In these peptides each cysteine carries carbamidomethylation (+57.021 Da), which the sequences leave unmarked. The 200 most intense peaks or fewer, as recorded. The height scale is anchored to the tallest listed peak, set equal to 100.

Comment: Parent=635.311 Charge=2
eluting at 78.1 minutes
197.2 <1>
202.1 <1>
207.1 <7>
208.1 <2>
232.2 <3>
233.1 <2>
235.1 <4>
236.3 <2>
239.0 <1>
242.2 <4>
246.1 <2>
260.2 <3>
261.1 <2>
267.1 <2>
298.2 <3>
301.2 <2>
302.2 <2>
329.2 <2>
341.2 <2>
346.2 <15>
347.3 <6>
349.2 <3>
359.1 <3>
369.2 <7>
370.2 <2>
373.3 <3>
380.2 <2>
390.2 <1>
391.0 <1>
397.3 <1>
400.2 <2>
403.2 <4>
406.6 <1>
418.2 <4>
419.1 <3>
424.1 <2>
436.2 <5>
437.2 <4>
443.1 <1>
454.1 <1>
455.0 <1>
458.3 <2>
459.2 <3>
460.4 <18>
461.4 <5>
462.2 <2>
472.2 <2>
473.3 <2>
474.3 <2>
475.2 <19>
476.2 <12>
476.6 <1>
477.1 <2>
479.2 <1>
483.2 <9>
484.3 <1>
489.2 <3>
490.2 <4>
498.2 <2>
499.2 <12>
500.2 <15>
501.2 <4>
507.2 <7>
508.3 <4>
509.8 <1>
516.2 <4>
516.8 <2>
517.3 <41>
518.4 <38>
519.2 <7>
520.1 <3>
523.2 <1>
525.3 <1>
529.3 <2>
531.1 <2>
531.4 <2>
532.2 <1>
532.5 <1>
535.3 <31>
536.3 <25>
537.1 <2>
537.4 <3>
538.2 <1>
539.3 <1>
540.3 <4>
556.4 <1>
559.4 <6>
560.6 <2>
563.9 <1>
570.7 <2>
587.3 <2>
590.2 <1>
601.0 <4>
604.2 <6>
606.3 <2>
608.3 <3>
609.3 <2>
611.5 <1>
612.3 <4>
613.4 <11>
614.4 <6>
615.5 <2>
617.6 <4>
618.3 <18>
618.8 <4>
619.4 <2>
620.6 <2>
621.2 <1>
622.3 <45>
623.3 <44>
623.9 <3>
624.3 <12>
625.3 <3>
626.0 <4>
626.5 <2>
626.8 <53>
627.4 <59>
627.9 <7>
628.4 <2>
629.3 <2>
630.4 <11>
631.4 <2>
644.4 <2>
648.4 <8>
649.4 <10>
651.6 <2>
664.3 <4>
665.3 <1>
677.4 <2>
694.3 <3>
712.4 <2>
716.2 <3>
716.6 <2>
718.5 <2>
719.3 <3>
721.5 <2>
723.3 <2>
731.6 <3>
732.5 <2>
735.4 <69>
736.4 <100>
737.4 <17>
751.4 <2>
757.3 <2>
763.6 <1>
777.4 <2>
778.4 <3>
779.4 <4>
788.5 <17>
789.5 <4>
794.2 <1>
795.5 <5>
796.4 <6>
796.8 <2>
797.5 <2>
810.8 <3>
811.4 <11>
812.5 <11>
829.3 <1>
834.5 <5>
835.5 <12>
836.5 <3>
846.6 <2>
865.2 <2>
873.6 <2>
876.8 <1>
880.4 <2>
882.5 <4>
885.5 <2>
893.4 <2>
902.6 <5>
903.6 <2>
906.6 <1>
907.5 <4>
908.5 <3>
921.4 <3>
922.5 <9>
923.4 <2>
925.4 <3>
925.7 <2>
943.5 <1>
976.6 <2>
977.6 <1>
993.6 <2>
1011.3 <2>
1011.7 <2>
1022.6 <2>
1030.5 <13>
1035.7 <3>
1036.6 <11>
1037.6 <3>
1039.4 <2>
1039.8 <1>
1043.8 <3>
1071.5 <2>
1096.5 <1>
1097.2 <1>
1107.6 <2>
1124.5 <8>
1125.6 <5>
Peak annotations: 232.2 is y2 +GR; 346.2 is y3 +N; 475.2 is y4 +E; 622.3 is y5 +F; 735.4 is y6 +I; 834.5 is y7 +V; 921.4 is y8 +S; 235.1 is b2 +SF; 349.2 is b3 +N; 436.2 is b4 +S; 535.3 is b5 +V; 648.4 is b6 +I; 795.5 is b7 +F; 418.2 is b4-H2O; 517.3 is b5-H2O; 630.4 is b6-H2O; 777.4 is b7-H2O; 778.4 is b7-NH3; 907.5 is b8-NH3; 207.1 is a2
Match: SFNSVIFENGR
Estimated probability: 99%
PTMs: none | Formula: C56H84N16O18 | Bond coverage: 8 of 10 | Neutral mass: 1268.607 Da | Residues the ladder does not order: S1-F2, G10-R11

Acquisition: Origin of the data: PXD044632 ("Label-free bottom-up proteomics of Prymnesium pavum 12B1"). The material is from Prymnesium parvum. Conditions of this sample: strain: 12B1; material: lyophilized cell pellet; extract: tryptic peptides (urea/SDS lysate). Proteins were digested with trypsin. The fragmentation method was CID, and the measurements were made on Orbitrap Fusion. Fragments were measured at unit resolution, so match them within 0.5 m/z.